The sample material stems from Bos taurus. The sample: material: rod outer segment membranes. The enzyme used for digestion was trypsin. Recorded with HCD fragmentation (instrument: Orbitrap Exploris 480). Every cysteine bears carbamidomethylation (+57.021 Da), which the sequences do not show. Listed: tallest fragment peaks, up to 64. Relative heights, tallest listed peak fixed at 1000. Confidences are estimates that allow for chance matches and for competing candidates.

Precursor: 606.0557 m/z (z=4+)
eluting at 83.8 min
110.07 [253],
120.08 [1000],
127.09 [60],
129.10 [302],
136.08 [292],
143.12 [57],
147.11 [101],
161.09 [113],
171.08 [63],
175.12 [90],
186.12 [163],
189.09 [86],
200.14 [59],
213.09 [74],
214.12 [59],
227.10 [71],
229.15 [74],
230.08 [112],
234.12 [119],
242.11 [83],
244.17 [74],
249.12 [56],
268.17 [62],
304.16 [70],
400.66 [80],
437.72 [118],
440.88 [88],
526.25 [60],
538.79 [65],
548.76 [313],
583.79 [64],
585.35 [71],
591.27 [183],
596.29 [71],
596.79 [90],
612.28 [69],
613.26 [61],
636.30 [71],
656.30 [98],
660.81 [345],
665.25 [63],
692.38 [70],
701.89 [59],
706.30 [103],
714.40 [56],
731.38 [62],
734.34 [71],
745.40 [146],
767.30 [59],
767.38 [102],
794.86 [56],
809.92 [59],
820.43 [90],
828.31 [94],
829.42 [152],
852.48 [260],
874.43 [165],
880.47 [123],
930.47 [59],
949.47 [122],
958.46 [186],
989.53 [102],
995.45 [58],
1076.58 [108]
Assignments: y1 +K (147.11); y7 (852.48); y8 +H (989.53); y13++ (701.89); y14++ +S (745.40); y15++ +E (809.92); b2 +NV (214.12); b6 (656.30); y1-H2O (129.10); a2 (186.12); imm(H) (110.07); imm(F) (120.08)
First choice: NVQGQEFESGGSVIHPLNLHMK
Reliability: probable
PTMs: none | Elemental formula: C105H165N31O33S | Theoretical neutral mass: 2420.1907 Da | Backbone bonds with an ion: 8 of 21 | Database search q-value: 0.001 | Organism: Bos taurus | Observed mass: 2420.194 Da | Order not shown by the fragments: N1-V2, Q3-E6, G10-I14, P16-M21